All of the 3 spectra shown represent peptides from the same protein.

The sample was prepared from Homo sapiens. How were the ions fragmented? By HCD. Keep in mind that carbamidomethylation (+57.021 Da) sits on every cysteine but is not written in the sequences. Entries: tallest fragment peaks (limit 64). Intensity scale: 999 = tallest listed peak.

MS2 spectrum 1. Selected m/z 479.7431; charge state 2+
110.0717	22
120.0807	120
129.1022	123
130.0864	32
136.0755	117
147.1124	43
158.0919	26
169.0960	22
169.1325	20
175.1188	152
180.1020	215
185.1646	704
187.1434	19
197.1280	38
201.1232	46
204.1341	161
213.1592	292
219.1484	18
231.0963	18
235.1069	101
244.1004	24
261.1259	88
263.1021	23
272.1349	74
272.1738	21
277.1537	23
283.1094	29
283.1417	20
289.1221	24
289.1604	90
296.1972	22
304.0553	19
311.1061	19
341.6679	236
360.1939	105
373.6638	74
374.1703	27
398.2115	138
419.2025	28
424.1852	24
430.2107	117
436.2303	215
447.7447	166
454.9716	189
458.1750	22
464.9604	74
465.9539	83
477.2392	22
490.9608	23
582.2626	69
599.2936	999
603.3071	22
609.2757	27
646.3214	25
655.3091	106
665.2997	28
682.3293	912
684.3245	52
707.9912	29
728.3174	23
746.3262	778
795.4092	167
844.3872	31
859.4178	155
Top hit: VLM[+15.9949]YFNR
Confidence in the match: confident
Explained peaks: imm. F (120.0807); imm. Y (136.0755); y1-NH3 (158.0919); y1 (175.1188); a2 (185.1646); b2 (213.1592); internal-LM[+15.9949] (261.1259); y2-NH3 (272.1349); internal-M[+15.9949]Y-CO (283.1094); y2 (289.1604); b3-CH4SO (296.1972); internal-M[+15.9949]Y (311.1061); y5-CH4SO(2+) (341.6679); b3 (360.1939); y5(2+) (373.6638); y6-CH4SO(2+) (398.2115); y3-NH3 (419.2025); y6(2+) (430.2107); y3 (436.2303); p-CH4SO(2+) (447.7447); internal-M[+15.9949]YF (458.1750); y4-NH3 (582.2626); y4 (599.2936); y5-CH4SO (682.3293); y5 (746.3262); y6-CH4SO (795.4092); y6 (859.4178)

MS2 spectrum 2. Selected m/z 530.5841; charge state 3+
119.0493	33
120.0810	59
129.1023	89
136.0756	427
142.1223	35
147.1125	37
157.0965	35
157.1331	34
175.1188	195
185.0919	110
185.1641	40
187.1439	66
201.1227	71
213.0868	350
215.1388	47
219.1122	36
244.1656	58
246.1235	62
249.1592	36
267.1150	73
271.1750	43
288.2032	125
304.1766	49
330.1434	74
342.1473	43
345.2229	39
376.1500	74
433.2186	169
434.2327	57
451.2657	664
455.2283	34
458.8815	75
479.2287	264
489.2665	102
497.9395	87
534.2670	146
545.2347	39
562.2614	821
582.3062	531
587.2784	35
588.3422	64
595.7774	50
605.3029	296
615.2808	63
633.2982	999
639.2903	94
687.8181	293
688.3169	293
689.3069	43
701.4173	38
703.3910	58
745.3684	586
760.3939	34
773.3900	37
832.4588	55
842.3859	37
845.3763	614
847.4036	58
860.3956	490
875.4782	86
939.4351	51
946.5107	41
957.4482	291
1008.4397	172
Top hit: RFEEAPDYMYLR
Confidence in the match: confident
Explained peaks: imm. F (120.0810); imm. Y (136.0756); y1 (175.1188); internal-PD-CO (185.0919); internal-PD (213.0868); y2-NH3 (271.1750); y2 (288.2032); b2 (304.1766); internal-PDY (376.1500); b3 (433.2186); y3 (451.2657); y7(2+) (479.2287); a4 (534.2670); b4-NH3 (545.2347); b4 (562.2614); y4 (582.3062); a5 (605.3029); b5 (633.2982); y5 (745.3684); y6-H2O (842.3859); b7 (845.3763); y6 (860.3956); y7-H2O (939.4351); y7 (957.4482); b8 (1008.4397)

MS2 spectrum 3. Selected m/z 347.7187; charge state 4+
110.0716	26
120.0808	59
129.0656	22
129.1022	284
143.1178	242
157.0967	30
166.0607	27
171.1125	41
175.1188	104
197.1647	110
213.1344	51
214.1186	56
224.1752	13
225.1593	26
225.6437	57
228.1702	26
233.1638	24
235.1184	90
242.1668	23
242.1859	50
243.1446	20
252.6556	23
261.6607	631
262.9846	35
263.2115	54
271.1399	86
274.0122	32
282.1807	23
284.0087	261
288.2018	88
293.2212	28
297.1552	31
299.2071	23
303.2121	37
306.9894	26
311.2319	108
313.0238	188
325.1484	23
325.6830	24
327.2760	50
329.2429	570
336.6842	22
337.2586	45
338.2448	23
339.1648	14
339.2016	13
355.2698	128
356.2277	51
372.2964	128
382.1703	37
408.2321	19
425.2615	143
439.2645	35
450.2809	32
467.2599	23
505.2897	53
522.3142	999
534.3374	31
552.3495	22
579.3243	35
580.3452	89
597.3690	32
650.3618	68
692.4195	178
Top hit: KILQGGVGIPHIR
Confidence in the match: confident
Explained peaks: imm. H (110.0716); internal-GV-CO (129.1022); internal-GI-CO (143.1178); internal-GV (157.0967); internal-GI (171.1125); y1 (175.1188); y3(2+) (213.1344); internal-GGV (214.1186); b2-H2O (224.1752); b2-NH3 (225.1593); b4-H2O(2+) (233.1638); internal-PH (235.1184); b4(2+) (242.1668); b2 (242.1859); y4(2+) (261.6607); internal-GGVG (271.1399); y2 (288.2018); a3 (327.2760); b3-H2O (337.2586); b3-NH3 (338.2448); b3 (355.2698); y3-NH3 (408.2321); y3 (425.2615); y4-NH3 (505.2897); y4 (522.3142); b6-NH3 (580.3452); b6 (597.3690); y6 (692.4195)

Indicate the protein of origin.
Casein kinase I isoform alpha (CSNK1A1, P48729).

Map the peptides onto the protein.
KILQGGVGIPHIR (65-77), VLMYFNR (210-216), RFEEAPDYMYLR (267-278).

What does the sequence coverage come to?
Out of 337 residues, 32; that is 9%.